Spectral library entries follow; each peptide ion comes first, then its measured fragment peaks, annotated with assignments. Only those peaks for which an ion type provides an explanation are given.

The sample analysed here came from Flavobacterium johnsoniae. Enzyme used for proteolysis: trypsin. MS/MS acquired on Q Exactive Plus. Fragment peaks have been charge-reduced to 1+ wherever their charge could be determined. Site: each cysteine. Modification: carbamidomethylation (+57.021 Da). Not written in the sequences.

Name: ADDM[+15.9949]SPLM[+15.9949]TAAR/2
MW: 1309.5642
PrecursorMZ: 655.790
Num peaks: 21
159.076 15 a2
175.118 14 y1
187.070 8 b2
246.154 5 y2
302.097 22 b3
317.191 3 y3
378.093 9 internal DDM[+15.9949]
388.207 9 y7++
418.238 14 y4
422.720 8 y8-H2O++
449.130 6 b4
518.155 4 b5-H2O
536.162 4 b5
554.246 8 y10-NH3++
565.274 14 y5
678.357 7 y6
711.413 47 y7-CH4SO
775.412 100 y7
798.442 18 y8-CH4SO
844.423 7 y8-H2O
862.440 48 y8
P(correct): 0.99